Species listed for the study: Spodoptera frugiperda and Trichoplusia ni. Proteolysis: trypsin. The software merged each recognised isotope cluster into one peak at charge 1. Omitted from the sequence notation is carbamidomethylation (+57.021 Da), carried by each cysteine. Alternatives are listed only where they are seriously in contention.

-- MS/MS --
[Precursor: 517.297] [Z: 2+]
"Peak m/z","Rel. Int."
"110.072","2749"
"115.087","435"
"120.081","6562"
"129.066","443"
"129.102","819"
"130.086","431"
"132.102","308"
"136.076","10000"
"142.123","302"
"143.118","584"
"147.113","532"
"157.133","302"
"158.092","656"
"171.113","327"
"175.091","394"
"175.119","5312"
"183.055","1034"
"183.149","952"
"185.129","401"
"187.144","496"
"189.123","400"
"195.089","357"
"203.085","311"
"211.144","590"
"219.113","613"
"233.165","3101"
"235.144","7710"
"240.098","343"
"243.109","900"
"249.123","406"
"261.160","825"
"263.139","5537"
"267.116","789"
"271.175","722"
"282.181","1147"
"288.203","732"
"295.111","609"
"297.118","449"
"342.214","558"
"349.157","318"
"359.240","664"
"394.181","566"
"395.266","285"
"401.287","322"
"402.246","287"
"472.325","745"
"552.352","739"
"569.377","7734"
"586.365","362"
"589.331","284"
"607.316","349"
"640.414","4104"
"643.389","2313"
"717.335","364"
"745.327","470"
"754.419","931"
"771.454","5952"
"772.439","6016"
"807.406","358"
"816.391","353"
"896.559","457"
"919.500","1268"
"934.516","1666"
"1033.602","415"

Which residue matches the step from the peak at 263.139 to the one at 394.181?
Measured gap 131.042 versus residue mass 131.040: a match to methionine (M).

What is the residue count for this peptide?
Residue count: 9.

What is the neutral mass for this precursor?
(m/z − 1.00728) × 2 = 1032.579 Da.

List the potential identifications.
VYMAPIALR
Reliability: near certain

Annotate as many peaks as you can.
136.076  imm Y
569.377  y5
235.144  a2
771.454  y7
263.139  b2
175.119  y1
640.414  y6
934.516  y8
282.181  int API
183.149  int PI-CO
267.116  int YM-CO
472.325  y4
552.352  y5-NH3
288.203  y2
271.175  y2-NH3
359.240  y3
158.092  y1-NH3
295.111  int YM
211.144  int PI
394.181  b3
342.214  y3-NH3
185.129  int IA
175.091  int MA-CO
203.085  int MA
157.133  int IA-CO
395.266  int PIAL

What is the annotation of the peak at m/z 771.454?
That's y7 at m/z 771.454, in other words the last 7 residues (MAPIALR), charge 1+.

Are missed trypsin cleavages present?
No missed sites.

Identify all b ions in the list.
b2 and b3.

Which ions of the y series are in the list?
y1, y2, y3, y4, y5, y6, y7 and y8.